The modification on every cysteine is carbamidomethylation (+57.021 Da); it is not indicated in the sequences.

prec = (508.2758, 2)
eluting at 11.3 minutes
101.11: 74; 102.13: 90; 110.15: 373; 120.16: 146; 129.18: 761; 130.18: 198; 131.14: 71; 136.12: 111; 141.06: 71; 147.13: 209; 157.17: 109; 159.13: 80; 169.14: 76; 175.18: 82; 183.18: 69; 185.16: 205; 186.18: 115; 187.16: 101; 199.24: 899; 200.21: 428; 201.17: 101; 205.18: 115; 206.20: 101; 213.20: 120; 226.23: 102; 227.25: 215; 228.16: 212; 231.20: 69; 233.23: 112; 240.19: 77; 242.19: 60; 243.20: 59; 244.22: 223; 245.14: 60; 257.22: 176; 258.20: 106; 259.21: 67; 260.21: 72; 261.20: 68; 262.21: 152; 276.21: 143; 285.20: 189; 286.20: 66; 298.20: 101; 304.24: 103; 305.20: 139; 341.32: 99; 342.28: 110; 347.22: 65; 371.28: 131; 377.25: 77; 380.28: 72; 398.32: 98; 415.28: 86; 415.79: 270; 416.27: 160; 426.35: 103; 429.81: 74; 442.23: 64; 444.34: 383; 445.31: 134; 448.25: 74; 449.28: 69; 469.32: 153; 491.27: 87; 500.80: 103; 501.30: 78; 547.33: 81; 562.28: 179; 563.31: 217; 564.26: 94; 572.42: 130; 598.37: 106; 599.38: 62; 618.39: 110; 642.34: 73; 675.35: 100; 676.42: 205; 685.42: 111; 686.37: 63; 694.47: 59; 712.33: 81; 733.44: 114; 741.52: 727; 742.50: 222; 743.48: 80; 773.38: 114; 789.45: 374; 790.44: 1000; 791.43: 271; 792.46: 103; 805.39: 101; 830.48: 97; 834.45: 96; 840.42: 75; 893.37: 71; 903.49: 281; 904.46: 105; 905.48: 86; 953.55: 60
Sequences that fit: {"IININADDK": "highly likely"}
Mods: none
Chemical formula: C43H74N12O16
Monoisotopic mass: 1014.5346 Da
Precursor error: +2.4 ppm
Explained intensity: 20%
Protein match: Small ribosomal subunit protein uS10 (rps10, A9A3J7)
Protein positions: 73-81
Taxon: Nitrosopumilus maritimus
Observed mass: 1014.537 Da
Order not shown by the fragments: none
Fragment matches: 147.13 [y1]; 262.21 [y2]; 377.25 [y3]; 448.25 [y4]; 562.28 [y5]; 675.35 [y6]; 789.45 [y7]; 227.25 [b2]; 341.32 [b3]; 129.18 [y1-H2O]; 199.24 [a2]

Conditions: Organism: Nitrosopumilus maritimus SCM1. Experimental condition: strain: SCM1; material: whole cells; medium: trace metal clean medium with 1 mM ammonia. Digestion was done with trypsin. What were the spectra measured on? Orbitrap Fusion. MS2 resolution: low (0.5 m/z tolerance).